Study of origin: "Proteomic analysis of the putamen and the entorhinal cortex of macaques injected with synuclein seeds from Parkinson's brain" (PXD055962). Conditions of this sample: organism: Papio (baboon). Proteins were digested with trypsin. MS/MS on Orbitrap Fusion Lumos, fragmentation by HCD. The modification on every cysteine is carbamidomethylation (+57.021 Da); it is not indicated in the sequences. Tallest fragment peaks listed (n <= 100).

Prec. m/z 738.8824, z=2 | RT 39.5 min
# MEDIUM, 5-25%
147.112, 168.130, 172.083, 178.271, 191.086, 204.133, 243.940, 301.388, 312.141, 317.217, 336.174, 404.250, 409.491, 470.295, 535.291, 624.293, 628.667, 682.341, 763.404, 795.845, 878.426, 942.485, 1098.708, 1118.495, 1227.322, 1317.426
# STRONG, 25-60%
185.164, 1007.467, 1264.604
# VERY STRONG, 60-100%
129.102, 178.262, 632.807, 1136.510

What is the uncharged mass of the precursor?
With 1.00728 as the proton mass, (m/z − 1.00728) × 2 = 1475.750 Da.

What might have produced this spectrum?
#1 LVKEEDEVMSLGK (confidence 99%)

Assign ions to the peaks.
y1: 147.11
y2: 204.13
y3: 317.22
y4: 404.25
y5: 535.29
y7: 763.40
y8: 878.43
y9: 1007.47
y10: 1136.51
y11: 1264.60
y11^2+: 632.81
y12^2+: 682.34
b4: 470.30
y1-18: 129.10
y10-18: 1118.50
y11-17^2+: 624.29
a2: 185.16

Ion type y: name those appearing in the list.
y1, y2, y3, y4, y5, y7, y8, y9, y10, y11 and y12.

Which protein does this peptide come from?
Reticulon (RTN4, A0A096N0R3, Papio anubis), residues 354 to 366.

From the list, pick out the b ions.
b4.